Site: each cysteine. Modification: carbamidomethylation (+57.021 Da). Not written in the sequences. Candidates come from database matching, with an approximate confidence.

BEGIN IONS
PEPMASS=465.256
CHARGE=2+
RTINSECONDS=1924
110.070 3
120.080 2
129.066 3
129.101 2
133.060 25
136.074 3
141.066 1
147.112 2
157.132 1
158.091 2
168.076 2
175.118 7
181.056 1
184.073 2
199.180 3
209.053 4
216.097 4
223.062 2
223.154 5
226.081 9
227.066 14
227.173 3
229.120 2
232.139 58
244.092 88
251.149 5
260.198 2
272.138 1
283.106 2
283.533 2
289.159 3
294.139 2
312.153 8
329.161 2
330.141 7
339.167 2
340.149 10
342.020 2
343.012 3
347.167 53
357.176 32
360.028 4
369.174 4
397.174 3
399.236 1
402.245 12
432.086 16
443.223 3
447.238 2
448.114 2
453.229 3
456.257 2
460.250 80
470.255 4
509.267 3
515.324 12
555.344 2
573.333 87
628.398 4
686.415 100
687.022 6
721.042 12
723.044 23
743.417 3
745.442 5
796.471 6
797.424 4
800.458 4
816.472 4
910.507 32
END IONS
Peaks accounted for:
175.118  y1
232.139  y2
347.167  y3
460.250  y4
573.333  y5
686.415  y6
244.092  b2
357.176  b3
470.255  b4
158.091  y1-17
330.141  y3-17
443.223  y4-17
226.081  b2-18
227.066  b2-17
339.167  b3-18
340.149  b3-17
453.229  b4-17
216.097  a2
199.180  LL-28 internal
227.173  LL internal
Peptide: DQLLIN(deam)GR
Confidence in the match: 0.98
Modifications: deamidation on N6; Elemental formula: C39H68N12O14; Share of listed intensity explained: 69%; Backbone bonds with an ion: 6 of 7; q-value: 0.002; Stretches of unproven order: D1-Q2

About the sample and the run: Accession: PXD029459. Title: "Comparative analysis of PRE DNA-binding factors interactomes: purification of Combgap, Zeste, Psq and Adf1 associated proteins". The material is from Drosophila melanogaster. Sample details: strain: S2 cells; material: nuclear extract; extract: immunoprecipitation eluate. Proteins were subjected to digestion with trypsin. Acquisition was done on Orbitrap Fusion Lumos.